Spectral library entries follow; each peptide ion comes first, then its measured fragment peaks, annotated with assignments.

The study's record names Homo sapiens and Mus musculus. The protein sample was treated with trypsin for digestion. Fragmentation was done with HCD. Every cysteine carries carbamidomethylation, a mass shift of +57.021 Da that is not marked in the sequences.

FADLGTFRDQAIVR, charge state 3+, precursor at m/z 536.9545
1. (110.0711 | 59)
2. (120.0807 | 999) imm(F)
3. (129.1021 | 225)
4. (130.0864 | 49)
5. (136.0757 | 69)
6. (141.1030 | 35)
7. (143.1182 | 40)
8. (147.1126 | 80)
9. (155.0822 | 30)
10. (157.1339 | 26)
11. (159.0923 | 26)
12. (169.0976 | 42)
13. (175.1187 | 163) y1
14. (182.1298 | 30)
15. (183.1119 | 81)
16. (186.0873 | 57)
17. (187.1449 | 41)
18. (191.1177 | 267) a2
19. (197.1293 | 26)
20. (200.1397 | 58)
21. (201.1234 | 72) internal-DL-CO
22. (219.1143 | 120) b2
23. (229.1198 | 29) internal-DL
24. (252.1364 | 31)
25. (257.1622 | 27) y2-NH3
26. (260.1992 | 34)
27. (268.1667 | 26)
28. (269.1664 | 35)
29. (334.1400 | 139) b3
30. (337.2279 | 33)
31. (338.2266 | 62)
32. (365.2174 | 72)
33. (366.2222 | 115)
34. (437.2960 | 43)
35. (439.2799 | 62)
36. (464.2979 | 28)
37. (465.2897 | 171)
38. (508.3314 | 333)
39. (521.8061 | 29)
40. (530.6258 | 31)
41. (530.9579 | 37)
42. (573.3121 | 26) y10-NH3++
43. (581.8196 | 343) y10++
44. (586.3631 | 50) y5
45. (599.3802 | 40)
46. (606.3301 | 46)
47. (613.3657 | 25)
48. (638.3619 | 337) y11++
49. (650.3625 | 85)
50. (662.8580 | 60)
51. (663.3685 | 27)
52. (680.8455 | 29)
53. (681.3433 | 32)
54. (687.3758 | 43)
55. (690.8666 | 72)
56. (695.8751 | 579) y12++
57. (701.3999 | 34) y6
58. (722.3925 | 33) y13-H2O++
59. (731.3938 | 417) y13++
60. (779.4031 | 94)
61. (892.4901 | 105)
62. (955.5692 | 25)
63. (1117.5760 | 26)
64. (1145.6254 | 32)
How sure: firm, 99%

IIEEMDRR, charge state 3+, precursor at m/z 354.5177
1. (110.0712 | 333)
2. (112.0865 | 133) imm(R-NH3)
3. (115.0871 | 98)
4. (120.0809 | 183)
5. (124.3675 | 59)
6. (129.1023 | 273)
7. (130.0862 | 105)
8. (136.0759 | 227)
9. (141.1032 | 73)
10. (143.1178 | 65)
11. (147.1124 | 99)
12. (158.0930 | 86) y1-NH3
13. (166.1140 | 670) y2++
14. (166.6125 | 75)
15. (167.0815 | 74)
16. (175.1191 | 527) y1
17. (183.1495 | 66)
18. (199.1810 | 376) a2
19. (201.1246 | 68)
20. (212.1034 | 105)
21. (215.1399 | 114) internal-IE-CO
22. (218.1491 | 74)
23. (243.1338 | 106) internal-IE
24. (266.1227 | 85)
25. (276.1543 | 75)
26. (288.2041 | 190)
27. (289.1479 | 209) y4++
28. (314.1948 | 100) y2-NH3
29. (331.2197 | 283) y2
30. (341.1811 | 115)
31. (344.6626 | 95) y5-H2O++
32. (387.1814 | 108)
33. (409.1860 | 261) y6-H2O++
34. (409.6817 | 147)
35. (418.1899 | 907) y6++
36. (422.2156 | 148)
37. (429.2268 | 115)
38. (474.7317 | 999) y7++
39. (476.2706 | 89)
40. (479.2368 | 81)
41. (486.2607 | 77)
42. (498.2580 | 177)
43. (515.2101 | 64)
44. (531.9666 | 62)
45. (553.2526 | 133)
46. (612.3080 | 311)
47. (679.2910 | 85)
48. (818.3469 | 112) y6-NH3
49. (819.3282 | 79)
How sure: firm, 98%

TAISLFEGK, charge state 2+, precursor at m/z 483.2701
1. (110.0711 | 184)
2. (112.0869 | 43)
3. (120.0807 | 322) imm(F)
4. (127.0867 | 49)
5. (129.0661 | 59)
6. (129.1022 | 321) y1-H2O
7. (130.0655 | 41)
8. (130.0857 | 150) y1-NH3
9. (136.0754 | 179)
10. (143.0441 | 44)
11. (143.1176 | 269)
12. (145.0970 | 999) a2
13. (145.1114 | 44)
14. (147.1127 | 297) y1
15. (155.0817 | 42) b2-H2O
16. (157.1338 | 100)
17. (159.0764 | 51)
18. (159.0917 | 51)
19. (170.0589 | 41)
20. (171.1125 | 96)
21. (173.0919 | 732) b2
22. (173.1280 | 174) internal-IS-CO
23. (175.1189 | 143)
24. (185.0565 | 62)
25. (185.1650 | 116)
26. (187.1083 | 51) y2-NH3
27. (187.1436 | 57)
28. (197.1272 | 61)
29. (199.1816 | 53)
30. (201.1230 | 148) internal-IS
31. (204.1342 | 303) y2
32. (215.1372 | 56)
33. (217.1369 | 65)
34. (230.0778 | 76)
35. (241.1565 | 50)
36. (260.1978 | 79)
37. (267.1092 | 45)
38. (270.1825 | 48)
39. (277.1195 | 62) internal-FE
40. (296.1983 | 68)
41. (315.1664 | 103) y3-H2O
42. (333.1755 | 229) y3
43. (348.1943 | 76) internal-SLF
44. (360.2049 | 44)
45. (445.2323 | 54)
46. (476.2791 | 49)
47. (477.2384 | 74)
48. (480.2453 | 288) y4
49. (481.2407 | 44)
50. (532.2698 | 180)
51. (538.2786 | 49)
52. (557.3237 | 46)
53. (588.8127 | 220)
54. (593.3311 | 222) y5
55. (610.3112 | 53)
56. (623.3497 | 98)
57. (638.3433 | 160)
58. (639.3580 | 49)
59. (680.3605 | 925) y6
60. (722.3964 | 75)
61. (752.3921 | 109)
62. (793.4460 | 653) y7
63. (864.4856 | 99) y8
64. (890.4448 | 60)
How sure: firm, 99%